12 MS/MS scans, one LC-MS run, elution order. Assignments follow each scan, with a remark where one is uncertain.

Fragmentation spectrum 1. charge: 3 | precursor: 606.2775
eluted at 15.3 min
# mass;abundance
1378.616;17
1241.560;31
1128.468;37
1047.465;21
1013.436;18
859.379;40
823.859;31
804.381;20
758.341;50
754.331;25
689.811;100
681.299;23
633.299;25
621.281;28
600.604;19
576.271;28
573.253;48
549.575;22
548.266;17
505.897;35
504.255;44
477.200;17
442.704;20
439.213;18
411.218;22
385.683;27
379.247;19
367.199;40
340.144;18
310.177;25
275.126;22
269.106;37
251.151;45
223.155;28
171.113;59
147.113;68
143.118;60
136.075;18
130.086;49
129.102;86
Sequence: LAMHHVDENHEHGYK
Conf.: likely, 75%
Other candidates: another sequence or form (unlikely, 25%)
Assigned peaks: 129.102 is y1-18, 130.086 is y1-17, 136.075 is imm(Y), 147.113 is y1, 310.177 is y2, 340.144 is internal AMH, 367.199 is y3, 385.683 is y6^2+, 442.704 is y7^2+, 477.200 is internal AMHH, 504.255 is y4, 600.604 is parent-17^3+, 633.299 is y5, 754.331 is b13^2+, 804.381 is b7, 1013.436 is y8, 1047.465 is b9, 1128.468 is y9

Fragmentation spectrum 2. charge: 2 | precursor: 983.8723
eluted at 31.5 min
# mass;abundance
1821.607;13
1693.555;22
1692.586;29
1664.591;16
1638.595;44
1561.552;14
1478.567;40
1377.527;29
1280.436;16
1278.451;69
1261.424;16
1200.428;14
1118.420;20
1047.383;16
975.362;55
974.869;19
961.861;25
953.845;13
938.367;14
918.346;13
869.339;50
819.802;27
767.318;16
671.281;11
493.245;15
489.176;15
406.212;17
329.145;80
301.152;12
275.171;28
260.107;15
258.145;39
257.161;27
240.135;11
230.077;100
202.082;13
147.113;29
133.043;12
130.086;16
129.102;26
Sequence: NDVC[Carbamidomethyl]TVC[Carbamidomethyl]AEENC[Carbamidomethyl]SMQK, carrying a sodium ion in place of a proton (+21.982 Da) at an undetermined site
Conf.: probable, 90%
Source protein: NTR domain-containing protein (A0A8C4F0G1); Protein's organism: Dicentrarchus labrax
Assigned peaks: 129.102 is y1-18, 130.086 is y1-17, 133.043 is imm(C(cam)), 147.113 is y1, 202.082 is a2, 230.077 is b2, 257.161 is y2-18, 258.145 is y2-17, 260.107 is internal VC[Carbamidomethyl], 275.171 is y2, 301.152 is a3, 329.145 is b3, 406.212 is y3, 489.176 is b4, 493.245 is y4, 671.281 is b6-18, 767.318 is y6, 819.802 is y13^2+, 869.339 is y14^2+, 918.346 is y15-17^2+, 974.869 is parent-18^2+, 975.362 is parent-17^2+, 1047.383 is y8, 1118.420 is y9, 1200.428 is b10, 1261.424 is y10-17, 1278.451 is y10, 1377.527 is y11, 1478.567 is y12, 1638.595 is y13, 1692.586 is b14

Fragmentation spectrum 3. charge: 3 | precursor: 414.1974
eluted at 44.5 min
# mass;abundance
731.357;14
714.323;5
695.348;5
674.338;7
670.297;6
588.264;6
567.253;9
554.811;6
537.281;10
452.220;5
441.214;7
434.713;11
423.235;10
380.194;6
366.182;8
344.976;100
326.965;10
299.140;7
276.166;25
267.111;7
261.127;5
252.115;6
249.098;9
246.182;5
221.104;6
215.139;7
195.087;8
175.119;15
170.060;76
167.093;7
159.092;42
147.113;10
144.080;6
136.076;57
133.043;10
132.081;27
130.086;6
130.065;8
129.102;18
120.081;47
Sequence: MDLWKN[Deamidated]NYR
Conf.: likely, 75%
Other candidates: another sequence or form (unlikely, 25%)
Assigned peaks: 136.076 is imm(Y), 159.092 is imm(W), 175.119 is y1, 441.214 is y6^2+, 452.220 is y3, 567.253 is y4, 674.338 is b5, 695.348 is y5

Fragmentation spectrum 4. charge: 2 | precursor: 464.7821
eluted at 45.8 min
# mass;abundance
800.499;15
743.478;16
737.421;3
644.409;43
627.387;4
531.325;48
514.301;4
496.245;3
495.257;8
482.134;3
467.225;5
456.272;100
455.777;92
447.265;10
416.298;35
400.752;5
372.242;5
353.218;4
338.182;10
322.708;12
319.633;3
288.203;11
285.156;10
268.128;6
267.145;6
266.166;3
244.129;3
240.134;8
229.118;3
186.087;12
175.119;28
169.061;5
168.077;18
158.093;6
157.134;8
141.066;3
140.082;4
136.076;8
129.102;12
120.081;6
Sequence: QGVLDKIR
Conf.: confident, 99%
Source protein: Fibrinogen beta chain (fgb, A0A8C4DSN1); Protein's organism: Dicentrarchus labrax; Termini: one end was not made by the enzyme
Assigned peaks: 158.093 is a2, 168.077 is b2-18, 169.061 is b2-17, 175.119 is y1, 186.087 is b2, 229.118 is internal LD, 244.129 is internal DK, 266.166 is y4^2+, 267.145 is b3-18, 268.128 is b3-17, 285.156 is b3, 288.203 is y2, 322.708 is y5^2+, 372.242 is y6^2+, 400.752 is y7^2+, 416.298 is y3, 455.777 is parent-18^2+, 456.272 is parent-17^2+, 495.257 is b5-18, 496.245 is b5-17, 514.301 is y4-17, 531.325 is y4, 627.387 is y5-17, 644.409 is y5, 737.421 is b7-17, 743.478 is y6, 800.499 is y7

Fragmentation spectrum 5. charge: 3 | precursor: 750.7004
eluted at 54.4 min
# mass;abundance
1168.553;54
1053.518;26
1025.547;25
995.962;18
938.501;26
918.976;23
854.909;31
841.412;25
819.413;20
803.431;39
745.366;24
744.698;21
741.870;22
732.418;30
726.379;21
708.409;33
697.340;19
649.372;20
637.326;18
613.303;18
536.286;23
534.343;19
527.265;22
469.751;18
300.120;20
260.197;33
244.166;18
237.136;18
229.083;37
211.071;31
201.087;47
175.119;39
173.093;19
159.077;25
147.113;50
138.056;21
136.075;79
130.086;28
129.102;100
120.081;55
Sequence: [Delta:H(2)C(2)]-DSANKALDQLDDTEYRELK
Conf.: probable, 85%
Other candidates: another sequence or form (unlikely, 15%)
Source protein: Apolipoprotein A-I (LOC127362115, A0A8P4GDQ8); Protein's organism: Dicentrarchus labrax
Assigned peaks: 129.102 is y1-18, 130.086 is y1-17, 136.075 is imm(Y), 147.113 is y1, 159.077 is internal SA, 201.087 is a2, 211.071 is b2-18, 229.083 is b2, 260.197 is y2, 300.120 is b3, 469.751 is y7^2+, 527.265 is y8^2+, 613.303 is b6, 708.409 is y5, 726.379 is b7, 744.698 is parent-18^3+, 819.413 is y13^2+, 841.412 is b8, 854.909 is y14^2+, 918.976 is y15^2+, 938.501 is y7, 995.962 is b17^2+, 1053.518 is y8, 1168.553 is y9

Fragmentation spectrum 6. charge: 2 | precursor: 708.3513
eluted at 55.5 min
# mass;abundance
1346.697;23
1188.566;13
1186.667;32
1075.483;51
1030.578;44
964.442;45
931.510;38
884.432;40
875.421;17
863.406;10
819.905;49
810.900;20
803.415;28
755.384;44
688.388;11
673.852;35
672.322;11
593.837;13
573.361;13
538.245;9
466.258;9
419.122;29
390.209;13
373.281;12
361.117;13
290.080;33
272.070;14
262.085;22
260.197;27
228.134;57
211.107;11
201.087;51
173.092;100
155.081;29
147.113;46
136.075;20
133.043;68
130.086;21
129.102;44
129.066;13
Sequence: VQLPDNMIDGSAR
Conf.: probable, 85%
Other candidates: another sequence or form (unlikely, 15%)
Termini: one end was not made by the enzyme
Assigned peaks: 211.107 is b2-17, 228.134 is b2, 390.209 is y4, 538.245 is y10^2+, 863.406 is y8, 1075.483 is y10, 1188.566 is y11

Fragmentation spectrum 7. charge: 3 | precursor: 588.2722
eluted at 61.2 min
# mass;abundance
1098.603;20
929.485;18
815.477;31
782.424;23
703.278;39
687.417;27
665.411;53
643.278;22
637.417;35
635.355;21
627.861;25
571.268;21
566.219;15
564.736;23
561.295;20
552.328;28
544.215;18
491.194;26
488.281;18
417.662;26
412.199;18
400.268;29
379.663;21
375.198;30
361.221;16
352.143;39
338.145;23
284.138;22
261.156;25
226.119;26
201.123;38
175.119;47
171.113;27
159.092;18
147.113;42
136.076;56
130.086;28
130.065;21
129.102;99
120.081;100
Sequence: PTDHDHMFFFLNNK
Conf.: confident, 99%
Termini: one end was not made by the enzyme
Assigned peaks: 120.081 is imm(F), 129.102 is y1-18, 130.086 is y1-17, 147.113 is y1, 171.113 is a2, 261.156 is y2, 352.143 is b6^2+, 375.198 is y3, 417.662 is b7^2+, 488.281 is y4, 491.194 is b8^2+, 564.736 is b9^2+, 566.219 is b5, 635.355 is y5, 703.278 is b6, 782.424 is y6, 929.485 is y7

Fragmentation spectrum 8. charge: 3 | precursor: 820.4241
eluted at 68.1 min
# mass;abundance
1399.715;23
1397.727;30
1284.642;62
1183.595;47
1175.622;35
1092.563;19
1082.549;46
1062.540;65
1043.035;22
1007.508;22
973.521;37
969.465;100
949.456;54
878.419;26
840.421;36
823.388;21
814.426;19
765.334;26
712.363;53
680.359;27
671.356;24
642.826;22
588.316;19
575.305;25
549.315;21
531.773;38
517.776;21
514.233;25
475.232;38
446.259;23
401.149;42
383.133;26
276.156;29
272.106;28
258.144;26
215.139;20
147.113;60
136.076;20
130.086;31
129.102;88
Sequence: C[Pyro-carbamidomethyl]KEIGGHLAILTTIEQHEAVEK
Conf.: likely, 75%
Other candidates: another sequence or form (unlikely, 25%)
Assigned peaks: 129.102 is y1-18, 130.086 is y1-17, 147.113 is y1, 215.139 is internal LT, 258.144 is y2-18, 272.106 is b2, 276.156 is y2, 401.149 is b3, 446.259 is y4, 475.232 is b9^2+, 514.233 is b4, 531.773 is b10^2+, 575.305 is y5, 588.316 is b11^2+, 642.826 is y11^2+, 680.359 is b13-18^2+, 712.363 is y6, 765.334 is b7, 814.426 is parent-18^3+, 823.388 is y7-17, 840.421 is y7, 878.419 is b8, 949.456 is b9, 969.465 is y8, 973.521 is y18^2+, 1007.508 is b18^2+, 1043.035 is b19^2+, 1062.540 is b10, 1082.549 is y9, 1092.563 is b20^2+, 1175.622 is b11, 1183.595 is y10, 1284.642 is y11, 1397.727 is y12

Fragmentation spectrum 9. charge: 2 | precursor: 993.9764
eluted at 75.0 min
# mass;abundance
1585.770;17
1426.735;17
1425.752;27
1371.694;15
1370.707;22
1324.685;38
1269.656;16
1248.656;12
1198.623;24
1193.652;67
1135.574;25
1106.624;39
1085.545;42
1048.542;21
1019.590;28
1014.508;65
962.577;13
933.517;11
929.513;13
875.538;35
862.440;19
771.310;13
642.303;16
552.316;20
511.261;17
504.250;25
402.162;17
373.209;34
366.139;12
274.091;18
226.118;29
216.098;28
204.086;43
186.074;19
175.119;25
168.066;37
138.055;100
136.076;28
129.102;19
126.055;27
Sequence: TNADC[Carbamidomethyl]TMSSGSPLLTLYR
Conf.: probable, 90%
Source protein: Protein Z, vitamin K-dependent plasma glycoprotein a (proza, A0A8C4GXA1); Protein's organism: Dicentrarchus labrax
Assigned peaks: 136.076 is imm(Y), 175.119 is y1, 216.098 is b2, 402.162 is b4, 552.316 is y4, 875.538 is y7, 962.577 is y8, 1019.590 is y9, 1106.624 is y10, 1193.652 is y11, 1324.685 is y12, 1425.752 is y13, 1585.770 is y14

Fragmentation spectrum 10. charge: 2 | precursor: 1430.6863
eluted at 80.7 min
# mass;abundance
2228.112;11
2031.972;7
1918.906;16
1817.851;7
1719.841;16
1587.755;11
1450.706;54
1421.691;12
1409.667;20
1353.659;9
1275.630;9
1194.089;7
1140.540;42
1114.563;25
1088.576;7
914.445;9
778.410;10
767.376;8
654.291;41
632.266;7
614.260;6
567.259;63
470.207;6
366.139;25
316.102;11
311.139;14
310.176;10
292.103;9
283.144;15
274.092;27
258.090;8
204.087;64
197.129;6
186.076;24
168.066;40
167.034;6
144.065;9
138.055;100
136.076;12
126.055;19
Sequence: YFYGTPVITTEHPGGVPEFISPC[Carbamidomethyl]YK as its M+1 isotope
Conf.: confident, 99%
Assigned peaks: 136.076 is imm(Y), 197.129 is internal PV, 258.090 is internal PC[Carbamidomethyl], 283.144 is a2, 310.176 is y2, 311.139 is b2, 470.207 is y3, 567.259 is y4, 614.260 is b5-18, 632.266 is b5, 654.291 is y5, 767.376 is y6, 914.445 is y7, 1114.563 is y20^2+, 1140.540 is y9, 1353.659 is y12, 1409.667 is b12, 1450.706 is y13, 1587.755 is y14, 1719.841 is b16, 1817.851 is y16, 1918.906 is y17, 2031.972 is y18, 2228.112 is y20

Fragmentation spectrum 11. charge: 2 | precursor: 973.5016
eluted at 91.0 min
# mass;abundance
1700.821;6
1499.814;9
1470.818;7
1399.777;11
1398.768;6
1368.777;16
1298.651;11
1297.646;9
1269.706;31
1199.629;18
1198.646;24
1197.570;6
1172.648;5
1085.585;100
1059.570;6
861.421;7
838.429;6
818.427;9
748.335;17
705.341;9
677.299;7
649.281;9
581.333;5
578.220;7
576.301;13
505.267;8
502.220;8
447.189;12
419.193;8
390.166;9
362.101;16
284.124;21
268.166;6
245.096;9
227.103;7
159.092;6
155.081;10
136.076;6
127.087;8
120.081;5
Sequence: MDDLAGGLINLSELHAFK as its M+2 isotope
Conf.: possible, 60%
Other candidates: another sequence or form (possible, 40%)
Assigned peaks: 120.081 is imm(F), 362.101 is b3, 1398.768 is y13, 1399.777 is y13 isotope

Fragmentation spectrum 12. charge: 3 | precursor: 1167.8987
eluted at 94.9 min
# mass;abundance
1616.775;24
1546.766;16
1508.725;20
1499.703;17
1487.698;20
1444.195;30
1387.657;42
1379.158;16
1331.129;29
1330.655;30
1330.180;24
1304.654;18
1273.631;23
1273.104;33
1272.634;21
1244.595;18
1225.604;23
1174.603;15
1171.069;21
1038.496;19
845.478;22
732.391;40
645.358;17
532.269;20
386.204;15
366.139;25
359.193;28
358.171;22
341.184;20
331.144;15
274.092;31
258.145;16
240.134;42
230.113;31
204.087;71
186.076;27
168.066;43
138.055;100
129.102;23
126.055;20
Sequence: ASVTQQLDNGFSLETTFDN[Deamidated]KMDNVLSLQEQK
Conf.: possible, 45%
Other candidates: ASVTQQLDNGFSLETTFDNKMDN[Deamidated]VLSLQEQK (unlikely, 25%); ASVTQQLDN[Deamidated]GFSLETTFDNKMDNVLSLQEQK (unlikely, 10%); another sequence or form (unlikely, 20%)
Assigned peaks (top candidate): 129.102 is y1-18, 240.134 is b3-18, 258.145 is b3, 341.184 is b4-18, 358.171 is internal TQQ, 359.193 is b4, 386.204 is y3-18, 532.269 is y4, 645.358 is y5, 732.391 is y6, 845.478 is y7, 1171.069 is y20^2+, 1244.595 is y21^2+, 1273.104 is y22^2+, 1304.654 is y11, 1387.657 is y24^2+, 1444.195 is y25^2+, 1499.703 is y26-17^2+

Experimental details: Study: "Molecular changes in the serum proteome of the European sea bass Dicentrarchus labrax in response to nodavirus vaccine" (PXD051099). Organism(s): Dicentrarchus labrax. Sample conditions: material: blood serum. For digestion, trypsin was used. The peptides were measured on Orbitrap Exploris 480.